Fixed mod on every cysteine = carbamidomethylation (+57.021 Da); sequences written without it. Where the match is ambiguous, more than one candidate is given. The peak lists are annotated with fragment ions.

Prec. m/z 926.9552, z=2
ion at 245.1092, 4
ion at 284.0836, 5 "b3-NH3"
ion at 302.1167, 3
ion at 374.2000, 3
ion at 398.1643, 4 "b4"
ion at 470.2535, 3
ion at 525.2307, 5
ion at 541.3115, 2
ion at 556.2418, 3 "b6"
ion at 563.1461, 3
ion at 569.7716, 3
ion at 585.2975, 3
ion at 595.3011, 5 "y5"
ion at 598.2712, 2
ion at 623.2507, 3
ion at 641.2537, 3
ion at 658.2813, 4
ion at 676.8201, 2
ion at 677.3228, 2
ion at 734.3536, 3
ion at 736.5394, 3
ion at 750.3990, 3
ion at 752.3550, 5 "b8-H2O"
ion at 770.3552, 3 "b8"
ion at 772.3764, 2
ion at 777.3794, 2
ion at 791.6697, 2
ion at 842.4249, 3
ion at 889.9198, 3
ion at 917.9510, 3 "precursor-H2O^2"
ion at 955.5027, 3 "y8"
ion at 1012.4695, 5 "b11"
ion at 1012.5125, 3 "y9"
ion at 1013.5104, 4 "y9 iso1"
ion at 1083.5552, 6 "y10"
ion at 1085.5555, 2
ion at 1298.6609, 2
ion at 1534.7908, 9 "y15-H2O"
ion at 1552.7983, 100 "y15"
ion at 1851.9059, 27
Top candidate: NGEPGTTIAGNFVYVDAK
Certainty: high
Close rivals: n/a
Modified residues: none
Elemental formula: C82H125N21O28
Error: -2.4 ppm
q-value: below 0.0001
Specificity: one end was not made by the enzyme
Order taken from the database: N1-E3, G5-T6, T7-I8, F12-V13, Y14-K18

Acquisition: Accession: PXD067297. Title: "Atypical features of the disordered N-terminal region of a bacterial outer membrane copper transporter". The sample originates from Caulobacter vibrioides NA1000. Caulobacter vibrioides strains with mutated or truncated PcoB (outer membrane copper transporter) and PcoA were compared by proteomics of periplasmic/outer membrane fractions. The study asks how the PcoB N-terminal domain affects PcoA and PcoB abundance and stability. Recorded for this sample: strain: NA1000; medium: PYE. Digestion was done with trypsin. These spectra were measured on timsTOF Pro.